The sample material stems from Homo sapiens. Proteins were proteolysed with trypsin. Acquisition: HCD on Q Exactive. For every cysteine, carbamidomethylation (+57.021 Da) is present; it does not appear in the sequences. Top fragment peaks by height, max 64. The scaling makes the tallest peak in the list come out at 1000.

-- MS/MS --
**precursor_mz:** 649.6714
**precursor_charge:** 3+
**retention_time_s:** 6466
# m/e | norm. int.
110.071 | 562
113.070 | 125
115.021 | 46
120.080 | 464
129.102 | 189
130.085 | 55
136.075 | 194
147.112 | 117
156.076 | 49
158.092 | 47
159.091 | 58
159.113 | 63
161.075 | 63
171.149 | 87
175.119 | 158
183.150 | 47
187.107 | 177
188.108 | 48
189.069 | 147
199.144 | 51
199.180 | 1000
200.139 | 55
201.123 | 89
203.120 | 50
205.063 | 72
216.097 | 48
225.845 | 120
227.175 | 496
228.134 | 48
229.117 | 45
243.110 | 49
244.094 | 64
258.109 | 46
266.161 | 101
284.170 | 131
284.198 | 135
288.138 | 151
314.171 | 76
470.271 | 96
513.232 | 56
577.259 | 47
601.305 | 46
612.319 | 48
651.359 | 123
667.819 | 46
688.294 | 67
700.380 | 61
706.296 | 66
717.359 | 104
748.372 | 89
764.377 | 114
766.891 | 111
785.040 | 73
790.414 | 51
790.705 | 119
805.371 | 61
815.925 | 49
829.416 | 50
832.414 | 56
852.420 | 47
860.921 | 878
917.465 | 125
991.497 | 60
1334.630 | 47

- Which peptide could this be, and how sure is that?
  LLGMVVDVENLFM[Oxidation]SVHK, 0.99

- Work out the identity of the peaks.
  199.180: a2, 860.921: y15^2+, 110.071: Imm-H, 227.175: b2, 120.080: Imm-F, 129.102: y1-H2O, 187.107: SV internal, 288.138: GMV internal, 189.069: GM internal, 284.198: b3, 284.170: y2, 917.465: y16^2+, 147.112: y1, 764.377: y6, 766.891: y13^2+, 717.359: y12^2+, 266.161: y2-H2O, 470.271: y4, 201.123: VE-CO internal, 171.149: VV-CO internal, 314.171: VVD internal, 244.094: EN internal, 159.113: SV-CO internal, 161.075: GM-CO internal, 700.380: y6-CH4SO, 991.497: y8, 832.414: y14^2+, 200.139: NL-CO internal, 130.085: y1-NH3, 199.144: VV internal, 228.134: NL internal, 216.097: EN-CO internal, 852.420: y15-NH3^2+, 1334.630: y11, 601.305: y10-H2O^2+, 667.819: y11^2+, 229.117: VE internal